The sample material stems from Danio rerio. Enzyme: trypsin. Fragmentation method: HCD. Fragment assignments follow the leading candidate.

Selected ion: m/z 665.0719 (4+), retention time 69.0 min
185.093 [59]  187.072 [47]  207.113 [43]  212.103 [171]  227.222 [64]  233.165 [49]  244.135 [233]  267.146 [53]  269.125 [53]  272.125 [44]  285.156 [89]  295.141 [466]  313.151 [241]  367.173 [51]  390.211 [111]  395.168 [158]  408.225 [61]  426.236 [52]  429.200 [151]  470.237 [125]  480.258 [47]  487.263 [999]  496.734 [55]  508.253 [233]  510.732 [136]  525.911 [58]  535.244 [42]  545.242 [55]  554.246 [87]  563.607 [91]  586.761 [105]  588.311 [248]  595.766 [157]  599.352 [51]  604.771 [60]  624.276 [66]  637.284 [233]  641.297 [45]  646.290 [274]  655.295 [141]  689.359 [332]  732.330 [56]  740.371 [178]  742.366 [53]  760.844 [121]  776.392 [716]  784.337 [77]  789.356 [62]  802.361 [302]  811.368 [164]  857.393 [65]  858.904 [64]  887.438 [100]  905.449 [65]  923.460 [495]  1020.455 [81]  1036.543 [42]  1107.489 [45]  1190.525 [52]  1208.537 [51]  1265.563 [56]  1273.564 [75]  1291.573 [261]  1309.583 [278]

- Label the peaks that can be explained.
  - y4, 390.211
- y5 +P, 487.263
- y5²⁺, 244.135
- y6 +T, 588.311
- y7 +T, 689.359
- y8 +S, 776.392
- y9 +F, 923.460
- y10 +L, 1036.543
- b2 +DA, 187.072
- b4 +AH, 395.168
- b5 +L, 508.253
- b7 +PH, 742.366
- b8 +D, 857.393
- b8²⁺, 429.200
- b9 +Y, 1020.455
- b9²⁺, 510.732
- b10 +S, 1107.489
- b10²⁺, 554.246
- b11 +T, 1208.537
- b11²⁺, 604.771
- b12 +T, 1309.583
- b12²⁺, 655.295
- b14²⁺ +PG, 732.330
- b15²⁺ +G, 760.844
- b16²⁺ +T, 811.368
- y5-NH3, 470.237
- y9-H2O, 905.449
- b10-H2O²⁺, 545.242
- b11-H2O, 1190.525
- b11-H2O²⁺, 595.766
- b12-H2O, 1291.573
- b12-H2O²⁺, 646.290
- b16-H2O²⁺, 802.361
- b17-H2O²⁺, 858.904
- a4, 367.173
- a5, 480.258
- internal PGG, 212.103
- internal TPGG, 313.151
- internal PGGTL, 426.236

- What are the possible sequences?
  DAAHLPHDYSTTPGGTLFSTTPGGTR (confident)

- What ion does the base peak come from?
  m/z 487.263 is due to y5, that is, the last 5 residues (PGGTR), charge 1+.

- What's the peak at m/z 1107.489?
  Assignment for m/z 1107.489: b10, i.e. the first 10 residues (DAAHLPHDYS), charge 1+.

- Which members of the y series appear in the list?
  y4, y5, y6, y7, y8, y9 and y10.

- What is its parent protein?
  Eukaryotic translation initiation factor 4E-binding protein 1 (eif4ebp1, Q6PFS8), residues 23 to 48.